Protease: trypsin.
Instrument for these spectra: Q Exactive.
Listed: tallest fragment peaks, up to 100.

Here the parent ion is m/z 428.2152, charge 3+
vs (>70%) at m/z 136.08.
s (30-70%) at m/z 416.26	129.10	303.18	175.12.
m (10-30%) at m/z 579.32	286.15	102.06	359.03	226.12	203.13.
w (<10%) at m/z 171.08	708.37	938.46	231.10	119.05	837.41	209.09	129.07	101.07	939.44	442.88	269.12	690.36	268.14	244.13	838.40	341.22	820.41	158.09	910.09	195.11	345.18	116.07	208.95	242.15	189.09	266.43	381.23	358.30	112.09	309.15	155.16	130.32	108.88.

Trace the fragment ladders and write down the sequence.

Precursor m/z 428.2152, charge 3+, neutral mass 1281.624 Da.

y series, reading in from the C-terminus, initial value water plus a proton (19.018):
y1 175.12: +156.10 = R
y2 303.18: +128.06 = Q
y3 416.26: +113.08 = L/I
y4 579.32: +163.06 = Y
y5 708.37: +129.05 = E
y6 837.41: +129.04 = E
y7 938.46: +101.05 = T
Subtract the last y ion from the whole peptide (MH+): 344.17 = an unread stretch

These singly charged ions give only part of the sequence: <gap 344.17>TEEYLQR. Read L as L or I.

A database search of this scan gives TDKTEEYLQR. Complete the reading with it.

344.17 = TDK (calculated 344.170)
The whole peptide comes to 1281.620 Da, against 1281.624 measured.

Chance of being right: 0.99
Peak annotations: 101.07: Q immonium, 102.06: E immonium, 112.09: R-NH3 immonium, 136.08: Y immonium, 158.09: y1-NH3, 175.12: y1, 189.09: a2, 231.10: internal TE, 242.15: internal LQ, 244.13: internal DK, 286.15: y2-NH3, 303.18: y2, 345.18: b3, 416.26: y3, 579.32: y4, 690.36: y5-H2O, 708.37: y5, 837.41: y6, 938.46: y7